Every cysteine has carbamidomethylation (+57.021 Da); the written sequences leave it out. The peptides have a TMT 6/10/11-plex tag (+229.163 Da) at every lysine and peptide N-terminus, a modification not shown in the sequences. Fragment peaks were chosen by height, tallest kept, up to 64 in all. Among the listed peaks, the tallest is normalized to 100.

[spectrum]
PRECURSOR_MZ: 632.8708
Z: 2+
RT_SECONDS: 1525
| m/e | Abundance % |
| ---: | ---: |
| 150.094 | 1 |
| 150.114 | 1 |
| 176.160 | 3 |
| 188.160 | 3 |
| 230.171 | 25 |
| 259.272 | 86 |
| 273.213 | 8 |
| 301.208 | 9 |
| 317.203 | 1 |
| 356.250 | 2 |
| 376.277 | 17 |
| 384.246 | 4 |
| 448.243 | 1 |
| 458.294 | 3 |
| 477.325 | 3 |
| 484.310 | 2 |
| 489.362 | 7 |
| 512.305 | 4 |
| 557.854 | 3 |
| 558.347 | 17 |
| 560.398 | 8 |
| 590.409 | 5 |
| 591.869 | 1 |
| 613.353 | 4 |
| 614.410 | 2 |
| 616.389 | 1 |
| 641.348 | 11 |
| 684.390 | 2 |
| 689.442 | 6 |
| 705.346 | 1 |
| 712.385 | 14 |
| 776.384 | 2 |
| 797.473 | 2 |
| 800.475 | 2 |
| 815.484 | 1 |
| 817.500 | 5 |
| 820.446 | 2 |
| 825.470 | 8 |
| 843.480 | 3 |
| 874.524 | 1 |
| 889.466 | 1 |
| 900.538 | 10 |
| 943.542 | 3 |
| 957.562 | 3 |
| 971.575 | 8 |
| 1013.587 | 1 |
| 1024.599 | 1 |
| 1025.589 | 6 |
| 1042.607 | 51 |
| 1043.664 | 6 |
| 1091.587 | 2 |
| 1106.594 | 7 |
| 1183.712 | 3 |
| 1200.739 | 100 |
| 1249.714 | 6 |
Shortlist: {"AM[Oxidation]QEAIK": "90%"}
Mods: oxidation on M2
Precursor mass error: +0.6 ppm
Share of listed intensity explained: 30%
Source protein: 3-oxoacyl-[acyl-carrier-protein] synthase 2 (fabF, O34340)
Organism: Bacillus subtilis
Neutral mass: 1263.727 Da
Peak identities:
intact tag	230.171
a1	273.213
b1	301.208
y1	376.277
b2-64	384.246
b2	448.243
y2	489.362
b3-64	512.305
y3	560.398
b4-64	641.348
y4	689.442
b4	705.346
b5-64	712.385
b5	776.384
y5-17	800.475
y5	817.500
b6-64	825.470
b6	889.466
y6-64	900.538

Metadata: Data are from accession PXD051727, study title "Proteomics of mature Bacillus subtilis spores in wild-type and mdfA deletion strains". organism=Bacillus subtilis PY79. Digestion enzyme: trypsin. Recorded on Orbitrap Fusion.